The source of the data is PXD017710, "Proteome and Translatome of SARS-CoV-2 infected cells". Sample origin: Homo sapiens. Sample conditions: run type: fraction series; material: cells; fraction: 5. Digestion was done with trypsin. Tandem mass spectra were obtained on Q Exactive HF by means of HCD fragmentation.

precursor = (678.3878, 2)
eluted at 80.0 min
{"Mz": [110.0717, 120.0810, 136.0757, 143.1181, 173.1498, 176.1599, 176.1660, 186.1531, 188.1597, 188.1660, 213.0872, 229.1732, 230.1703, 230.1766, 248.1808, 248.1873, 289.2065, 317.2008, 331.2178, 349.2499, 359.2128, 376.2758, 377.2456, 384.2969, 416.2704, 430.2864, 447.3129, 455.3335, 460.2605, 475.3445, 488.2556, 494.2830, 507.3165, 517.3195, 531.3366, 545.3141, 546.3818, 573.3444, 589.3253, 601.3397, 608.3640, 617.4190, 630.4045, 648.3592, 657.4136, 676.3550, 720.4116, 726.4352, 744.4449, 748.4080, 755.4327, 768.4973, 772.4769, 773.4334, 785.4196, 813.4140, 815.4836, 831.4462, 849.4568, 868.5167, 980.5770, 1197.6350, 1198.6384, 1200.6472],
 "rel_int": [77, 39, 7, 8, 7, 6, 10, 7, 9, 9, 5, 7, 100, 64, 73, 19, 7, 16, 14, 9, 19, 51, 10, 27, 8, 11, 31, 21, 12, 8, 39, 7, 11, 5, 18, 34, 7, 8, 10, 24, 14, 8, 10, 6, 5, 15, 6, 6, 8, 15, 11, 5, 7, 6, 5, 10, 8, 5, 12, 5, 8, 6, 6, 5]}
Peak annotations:
- y1, 376.28
- y2, 507.32
- y3, 608.36
- y4, 755.43
- y5, 868.52
- b1, 359.21
- b2, 488.26
- b3, 601.34
- b4, 748.41
- b5, 849.46
- b5-H2O, 831.45
- a1, 331.22
- a2, 460.26
- a3, 573.34
- a4, 720.41
- imm F, 120.08
- cleaved tag, 230.17
Rank 1: [+229.1629]-EELFTMK[+229.1629] (confident, 99%)
Formula: C56[13C]8H104N10[15N]2O17S
Matched intensity: 37%
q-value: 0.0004
Precursor neutral mass: 1354.761 Da
Order taken from the database: none